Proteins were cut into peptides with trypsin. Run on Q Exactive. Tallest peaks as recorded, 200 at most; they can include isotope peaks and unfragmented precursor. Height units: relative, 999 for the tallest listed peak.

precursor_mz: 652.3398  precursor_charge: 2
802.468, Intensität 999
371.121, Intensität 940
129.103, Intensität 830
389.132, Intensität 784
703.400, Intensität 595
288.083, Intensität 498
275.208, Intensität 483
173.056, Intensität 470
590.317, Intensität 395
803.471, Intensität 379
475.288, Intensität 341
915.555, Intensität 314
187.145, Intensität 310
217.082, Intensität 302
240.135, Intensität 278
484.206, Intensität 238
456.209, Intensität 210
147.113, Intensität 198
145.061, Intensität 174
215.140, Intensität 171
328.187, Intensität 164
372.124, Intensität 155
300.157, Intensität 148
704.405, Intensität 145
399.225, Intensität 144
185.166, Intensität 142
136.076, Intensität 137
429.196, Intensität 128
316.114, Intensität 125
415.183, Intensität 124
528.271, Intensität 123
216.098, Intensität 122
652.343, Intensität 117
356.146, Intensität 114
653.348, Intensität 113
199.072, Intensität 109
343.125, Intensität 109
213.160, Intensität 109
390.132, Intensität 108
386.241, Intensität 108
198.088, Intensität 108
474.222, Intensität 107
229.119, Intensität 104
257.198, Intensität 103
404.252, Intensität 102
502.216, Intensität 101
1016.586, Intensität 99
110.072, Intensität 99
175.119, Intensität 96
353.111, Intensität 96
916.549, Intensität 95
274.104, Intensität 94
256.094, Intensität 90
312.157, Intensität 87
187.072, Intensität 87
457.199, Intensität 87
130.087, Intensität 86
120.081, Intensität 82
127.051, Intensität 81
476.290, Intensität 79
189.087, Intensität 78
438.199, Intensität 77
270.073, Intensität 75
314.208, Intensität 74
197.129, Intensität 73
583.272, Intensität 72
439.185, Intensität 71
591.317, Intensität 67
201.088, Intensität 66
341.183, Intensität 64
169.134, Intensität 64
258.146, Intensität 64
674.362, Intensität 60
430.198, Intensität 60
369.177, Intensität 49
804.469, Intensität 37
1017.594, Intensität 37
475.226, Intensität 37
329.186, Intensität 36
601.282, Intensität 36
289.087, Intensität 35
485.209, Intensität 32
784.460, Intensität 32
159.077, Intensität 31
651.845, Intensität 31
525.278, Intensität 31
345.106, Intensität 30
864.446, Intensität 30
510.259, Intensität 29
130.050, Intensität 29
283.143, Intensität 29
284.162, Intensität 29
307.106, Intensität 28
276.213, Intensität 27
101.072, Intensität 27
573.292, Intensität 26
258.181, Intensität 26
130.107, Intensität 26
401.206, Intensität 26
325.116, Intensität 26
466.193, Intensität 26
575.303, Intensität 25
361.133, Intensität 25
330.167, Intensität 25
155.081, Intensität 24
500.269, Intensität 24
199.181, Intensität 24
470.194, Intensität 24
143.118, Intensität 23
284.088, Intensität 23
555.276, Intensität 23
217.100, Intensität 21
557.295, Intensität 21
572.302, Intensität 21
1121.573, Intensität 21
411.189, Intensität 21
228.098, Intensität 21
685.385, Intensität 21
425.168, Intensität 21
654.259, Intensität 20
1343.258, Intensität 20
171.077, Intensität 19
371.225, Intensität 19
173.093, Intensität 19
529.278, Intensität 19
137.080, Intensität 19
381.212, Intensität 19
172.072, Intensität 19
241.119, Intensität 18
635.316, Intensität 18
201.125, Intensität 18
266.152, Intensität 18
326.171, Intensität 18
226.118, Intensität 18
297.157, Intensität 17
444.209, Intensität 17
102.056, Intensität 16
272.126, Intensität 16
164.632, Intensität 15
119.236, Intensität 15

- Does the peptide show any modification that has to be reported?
  No modifications to list.

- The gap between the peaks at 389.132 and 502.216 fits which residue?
  Peak-to-peak difference 113.084; matches leucine or isoleucine (L/I), residue mass 113.084.

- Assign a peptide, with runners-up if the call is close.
    DGDTIVIDAEKK | high

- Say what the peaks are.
  y1 +K = 147.11; y2 +K = 275.21; y3 +E = 404.25; y4 +A = 475.29; y5 +D = 590.32; y6 +I = 703.40; y7 +V = 802.47; y8 +I = 915.56; b2 +DG = 173.06; b3 +D = 288.08; b4 +T = 389.13; b5 +I = 502.22; b6 +V = 601.28; y1-H2O = 129.10; y1-NH3 = 130.09; y2-H2O = 257.20; y2-NH3 = 258.18; y3-H2O = 386.24; y5-H2O = 572.30; y5-NH3 = 573.29; y6-H2O = 685.39; y7-H2O = 784.46; b3-H2O = 270.07; b4-H2O = 371.12; b5-H2O = 484.21; b6-H2O = 583.27; a2 = 145.06; a4 = 361.13; a5 = 474.22; precursor^2+ = 652.34; internal DA-CO = 159.08; internal AE-CO = 173.09; internal IV-CO = 185.17; internal DA = 187.07; internal TI-CO = 187.15; internal DT-CO = 189.09; internal TI-H2O = 197.13; internal DT-H2O = 199.07; internal AE = 201.09; internal ID-CO = 201.13; internal IV = 213.16; internal TI = 215.14; internal DT = 217.08; internal ID = 229.12; internal EK-H2O = 240.14; internal GDT-H2O = 256.09; internal EK = 258.15; internal GDT = 274.10; internal IDA = 300.16; internal DTI-H2O = 312.16; internal TIV = 314.21; internal DAE = 316.11; internal VID = 328.19; internal DTI = 330.17; internal VIDA = 399.23; internal IDAE = 429.20; internal DAEK = 444.21; immonium E = 102.06; y1-H2O iso1 = 130.11; y2 iso1 = 276.21; b3 iso1 = 289.09; b4-H2O iso1 = 372.12; b4 iso1 = 390.13; internal IDAE iso1 = 430.20; a5 iso1 = 475.23; y4 iso1 = 476.29; b5-H2O iso1 = 485.21; y5 iso1 = 591.32; y6 iso1 = 704.41; y7 iso1 = 803.47; y7 iso2 = 804.47

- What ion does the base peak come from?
  Ion: y7. m/z: 802.468. Corresponds to the last 7 residues (VIDAEKK), charge 1+.

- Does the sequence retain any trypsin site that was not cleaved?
  1, namely after K11.

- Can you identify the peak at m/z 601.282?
  m/z 601.282 = b6; the first 6 residues (DGDTIV), charge 1+.